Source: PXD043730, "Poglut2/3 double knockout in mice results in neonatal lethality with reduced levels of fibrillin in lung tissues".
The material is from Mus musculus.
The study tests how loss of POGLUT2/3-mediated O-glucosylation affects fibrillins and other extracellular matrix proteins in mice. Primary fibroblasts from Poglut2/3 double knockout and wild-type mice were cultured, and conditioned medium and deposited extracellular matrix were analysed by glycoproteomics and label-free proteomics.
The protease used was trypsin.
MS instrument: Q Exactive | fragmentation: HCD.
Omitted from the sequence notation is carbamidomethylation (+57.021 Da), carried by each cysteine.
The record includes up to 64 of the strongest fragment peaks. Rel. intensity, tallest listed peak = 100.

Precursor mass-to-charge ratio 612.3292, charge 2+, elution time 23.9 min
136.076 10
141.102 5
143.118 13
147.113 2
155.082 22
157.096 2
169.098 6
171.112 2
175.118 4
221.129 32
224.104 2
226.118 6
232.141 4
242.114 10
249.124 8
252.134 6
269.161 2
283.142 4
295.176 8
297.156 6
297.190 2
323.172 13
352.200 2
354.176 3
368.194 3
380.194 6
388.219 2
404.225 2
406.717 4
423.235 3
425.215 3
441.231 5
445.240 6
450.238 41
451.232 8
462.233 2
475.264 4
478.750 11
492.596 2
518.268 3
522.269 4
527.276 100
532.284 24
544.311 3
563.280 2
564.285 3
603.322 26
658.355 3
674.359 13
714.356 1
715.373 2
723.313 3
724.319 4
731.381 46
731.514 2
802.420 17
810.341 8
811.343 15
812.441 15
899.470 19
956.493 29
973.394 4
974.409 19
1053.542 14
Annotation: y1 = 175.118, y4 = 404.225, y5 = 475.264, y6 = 532.284, y7 = 603.322, y8 = 674.359, y9 = 731.381, y10 = 802.420, y11 = 899.470, y11++ = 450.238, y12 = 956.493, y12++ = 478.750, y13 = 1053.542, y13++ = 527.276, b2 = 171.112, y9-NH3 = 714.356, y11-H2O++ = 441.231, y13-H2O++ = 518.268, a2 = 143.118, int. PA-CO = 141.102, int. PG = 155.082, int. PA = 169.098, int. GPA = 226.118, int. PGP = 252.134, int. GPAG = 283.142, int. PAGA = 297.156, int. PGPA = 323.172, int. PAGAA = 368.194, int. PGPAG = 380.194, int. PAGAAG = 425.215, int. PGPAGA = 451.232
Top candidate: GIPGPAGAAGATGAR (99%)
Chemical formula: C51H86N18O17
Calculated monoisotopic mass: 1222.6418 Da
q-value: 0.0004
Source protein: Collagen alpha-2(I) chain (Col1a2, Q01149)
Residues: 334-348
Taxon: Mus musculus
Measured neutral mass: 1222.644 Da
Order not fixed by the main ion series: G1-I2, T12-A14
Probable co-eluting peptide: TFYSCTTEGR, charge 2, m/z 611.26; its peaks: y2 = 232.141, b2 = 249.124, y4 = 462.233, y5 = 563.280, y6 = 723.313, y7 = 810.341